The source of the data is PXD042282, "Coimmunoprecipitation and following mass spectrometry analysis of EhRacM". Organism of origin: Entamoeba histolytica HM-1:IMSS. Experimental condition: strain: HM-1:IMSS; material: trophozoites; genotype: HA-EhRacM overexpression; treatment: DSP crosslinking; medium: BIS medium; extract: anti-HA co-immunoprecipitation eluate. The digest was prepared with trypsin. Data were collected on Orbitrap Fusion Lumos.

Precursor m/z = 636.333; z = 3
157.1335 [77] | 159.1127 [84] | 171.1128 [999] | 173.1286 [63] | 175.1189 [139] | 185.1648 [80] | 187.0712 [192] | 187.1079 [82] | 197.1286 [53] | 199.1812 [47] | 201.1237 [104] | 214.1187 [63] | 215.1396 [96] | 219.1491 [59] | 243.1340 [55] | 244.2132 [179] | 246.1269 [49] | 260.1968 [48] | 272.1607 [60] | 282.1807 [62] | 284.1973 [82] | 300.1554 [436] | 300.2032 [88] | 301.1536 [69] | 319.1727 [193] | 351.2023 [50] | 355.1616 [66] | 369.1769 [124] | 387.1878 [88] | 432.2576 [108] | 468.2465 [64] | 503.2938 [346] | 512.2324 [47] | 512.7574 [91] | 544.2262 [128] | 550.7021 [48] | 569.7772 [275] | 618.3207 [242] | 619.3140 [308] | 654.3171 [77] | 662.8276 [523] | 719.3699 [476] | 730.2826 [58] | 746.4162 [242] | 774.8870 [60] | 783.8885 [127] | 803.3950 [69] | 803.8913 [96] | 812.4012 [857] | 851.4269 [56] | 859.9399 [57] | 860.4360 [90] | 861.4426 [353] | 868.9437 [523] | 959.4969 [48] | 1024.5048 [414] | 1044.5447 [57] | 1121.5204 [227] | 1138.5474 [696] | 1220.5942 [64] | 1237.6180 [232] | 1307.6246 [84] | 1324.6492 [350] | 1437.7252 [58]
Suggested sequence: AVLGELSVNYDKDALGSR (confidence 99%)
Modifications: none; Explained intensity: 86%; Cleavages seen: 15 of 17; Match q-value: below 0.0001; Protein: Clathrin-adaptor medium chain, putative (EHI_099240, A0A8U0WPK8); Protein positions: 152-169; Organism: Entamoeba histolytica; Neutral mass: 1905.977 Da
Marked peaks: y1 175.1189, y3 319.1727, y4 432.2576, y5 503.2938, y6 618.3207, y7 746.4162, y8 861.4426, y9 1024.5048, y9^2 512.7574, y10 1138.5474, y10^2 569.7772, y11 1237.6180, y11^2 619.3140, y12 1324.6492, y12^2 662.8276, y13 1437.7252, y13^2 719.3699, y14^2 783.8885, y15^2 812.4012, y16^2 868.9437, b2 171.1128, b3 284.1973, y6-NH3^2 301.1536, y10-NH3 1121.5204, y11-NH3 1220.5942, y12-NH3 1307.6246, y12-NH3^2 654.3171, y14-H2O^2 774.8870, y15-H2O^2 803.3950, y15-NH3^2 803.8913, y16-H2O^2 859.9399, y16-NH3^2 860.4360, internal SV-CO 159.1127, internal LS-CO 173.1286, internal GE 187.0712, internal SV 187.1079, internal LS 201.1237, internal VN 214.1187, internal EL-CO 215.1396, internal EL 243.1340, internal LGE 300.1554, internal GELS 387.1878